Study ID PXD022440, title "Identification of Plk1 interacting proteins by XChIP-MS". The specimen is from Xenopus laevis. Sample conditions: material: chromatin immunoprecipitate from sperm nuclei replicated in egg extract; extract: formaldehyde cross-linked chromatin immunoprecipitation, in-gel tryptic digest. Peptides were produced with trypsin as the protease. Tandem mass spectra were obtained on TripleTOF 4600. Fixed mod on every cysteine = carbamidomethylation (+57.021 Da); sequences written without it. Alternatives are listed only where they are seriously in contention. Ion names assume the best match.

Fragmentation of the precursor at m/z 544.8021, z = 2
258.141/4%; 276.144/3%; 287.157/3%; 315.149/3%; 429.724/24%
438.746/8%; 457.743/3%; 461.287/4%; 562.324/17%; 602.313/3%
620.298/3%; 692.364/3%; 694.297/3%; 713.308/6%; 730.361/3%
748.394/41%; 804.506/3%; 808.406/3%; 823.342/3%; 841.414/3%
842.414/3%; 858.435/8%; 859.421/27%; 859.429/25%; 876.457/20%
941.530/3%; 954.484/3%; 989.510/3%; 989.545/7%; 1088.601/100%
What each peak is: parent 1088.60 | y7 748.39 | y8-NH3 859.42 | y8-H2O(2+) 429.72 | y8 876.46 | y5 562.32 | y8-H2O 858.44 | y2-H2O 258.14 | y7-H2O 730.36 | y9 989.51
Top hit: VLQGETGKEK
Posterior probability: 0.90
Molecular formula: C46H81N13O17
Monoisotopic mass: 1087.5873 Da
Share of listed intensity explained: 72%
Bond coverage: 4 of 9
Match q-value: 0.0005